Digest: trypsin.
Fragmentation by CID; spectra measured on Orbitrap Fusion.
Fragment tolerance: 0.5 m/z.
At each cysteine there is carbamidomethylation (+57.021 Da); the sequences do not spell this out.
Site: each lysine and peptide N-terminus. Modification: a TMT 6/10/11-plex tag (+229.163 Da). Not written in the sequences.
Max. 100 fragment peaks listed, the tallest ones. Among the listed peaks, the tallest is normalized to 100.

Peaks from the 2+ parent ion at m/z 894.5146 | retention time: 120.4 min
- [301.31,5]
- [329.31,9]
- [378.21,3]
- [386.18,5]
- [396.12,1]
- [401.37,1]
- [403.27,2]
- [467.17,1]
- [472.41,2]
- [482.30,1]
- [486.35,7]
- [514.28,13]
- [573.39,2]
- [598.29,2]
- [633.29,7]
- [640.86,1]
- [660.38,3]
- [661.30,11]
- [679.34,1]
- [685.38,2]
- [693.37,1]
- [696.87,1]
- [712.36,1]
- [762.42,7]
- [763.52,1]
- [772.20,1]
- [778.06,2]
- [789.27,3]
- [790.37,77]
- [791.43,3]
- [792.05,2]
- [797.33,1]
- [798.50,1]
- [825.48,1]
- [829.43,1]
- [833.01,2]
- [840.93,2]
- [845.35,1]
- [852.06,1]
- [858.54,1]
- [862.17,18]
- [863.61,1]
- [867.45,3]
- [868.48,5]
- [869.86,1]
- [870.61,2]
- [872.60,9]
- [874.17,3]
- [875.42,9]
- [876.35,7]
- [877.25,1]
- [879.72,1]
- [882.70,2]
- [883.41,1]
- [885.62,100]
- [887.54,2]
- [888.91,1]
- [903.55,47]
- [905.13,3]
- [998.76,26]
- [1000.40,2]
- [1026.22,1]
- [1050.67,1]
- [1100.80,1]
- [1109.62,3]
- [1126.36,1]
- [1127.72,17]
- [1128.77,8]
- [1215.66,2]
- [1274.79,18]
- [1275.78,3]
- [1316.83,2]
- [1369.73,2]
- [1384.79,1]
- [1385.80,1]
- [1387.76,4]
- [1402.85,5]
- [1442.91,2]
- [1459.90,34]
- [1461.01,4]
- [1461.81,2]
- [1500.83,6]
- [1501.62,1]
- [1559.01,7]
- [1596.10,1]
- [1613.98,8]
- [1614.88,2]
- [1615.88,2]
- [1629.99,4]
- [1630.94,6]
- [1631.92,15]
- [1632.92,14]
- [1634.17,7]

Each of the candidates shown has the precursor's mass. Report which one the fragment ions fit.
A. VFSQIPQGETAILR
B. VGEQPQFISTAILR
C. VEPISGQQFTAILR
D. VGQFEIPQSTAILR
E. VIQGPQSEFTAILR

D.

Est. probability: 99%
Peak labels:
a1 301.31
b1 329.31
y3 401.37
y4 472.41
a3 486.35
b3 514.28
y6 660.38
b4 661.30
a5 762.42
b5 790.37
b5 iso1 791.43
y8-NH3 868.48
b6 903.55
y9 998.76
y10-H2O 1109.62
y10 1127.72
b9 1215.66
y11 1274.79
y11 iso1 1275.78
b10 1316.83
b11 1387.76
y12 1402.85
y13 1459.90
y13 iso1 1461.01
b12 1500.83
b13 1613.98
b13 iso1 1614.88